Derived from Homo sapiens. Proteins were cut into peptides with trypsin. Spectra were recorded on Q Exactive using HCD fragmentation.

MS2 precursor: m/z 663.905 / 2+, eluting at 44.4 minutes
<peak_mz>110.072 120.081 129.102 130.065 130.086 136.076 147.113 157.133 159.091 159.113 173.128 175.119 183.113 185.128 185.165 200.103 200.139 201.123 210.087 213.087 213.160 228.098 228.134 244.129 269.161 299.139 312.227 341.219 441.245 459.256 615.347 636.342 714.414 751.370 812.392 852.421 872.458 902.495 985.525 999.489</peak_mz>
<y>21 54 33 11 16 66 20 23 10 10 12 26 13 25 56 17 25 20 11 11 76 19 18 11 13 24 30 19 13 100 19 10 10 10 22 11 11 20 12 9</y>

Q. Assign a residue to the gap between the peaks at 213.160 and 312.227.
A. Observed difference: 99.067. Matching residue: valine (V). Residue mass: 99.068.

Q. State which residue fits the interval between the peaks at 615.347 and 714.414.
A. For a gap of 99.067, the match is valine (V), with residue mass 99.068.

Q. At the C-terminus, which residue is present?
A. Lysine, written K.

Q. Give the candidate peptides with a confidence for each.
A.
1. LVVLSTVGVPGTGK (prob. 99%)

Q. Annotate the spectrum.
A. 129.102: y1-H2O, 130.086: y1-NH3, 147.113: y1, 185.165: a2, 213.160: b2, 312.227: b3, 441.245: y5-H2O, 459.256: y5, 615.347: y7, 714.414: y8, 902.495: y10

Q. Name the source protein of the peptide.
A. Up-regulator of cell proliferation (URGCP, Q8TCY9), residues 692 to 705.

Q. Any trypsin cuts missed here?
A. None present.

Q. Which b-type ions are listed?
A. b2 and b3.